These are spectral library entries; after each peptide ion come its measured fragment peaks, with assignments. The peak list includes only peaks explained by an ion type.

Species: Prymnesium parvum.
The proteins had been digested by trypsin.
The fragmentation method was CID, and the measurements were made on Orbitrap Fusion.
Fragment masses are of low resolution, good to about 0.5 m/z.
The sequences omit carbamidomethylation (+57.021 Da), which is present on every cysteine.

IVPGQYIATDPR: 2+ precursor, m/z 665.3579
213.21 2 b2
272.21 27 y2
501.80 2 y9-H2O²⁺
559.34 100 y5
656.37 5 p-H2O²⁺
1058.56 11 b10
1059.58 5 b10 M+1
1117.61 10 y10
1118.56 5 y10 M+1
Confidence: 99%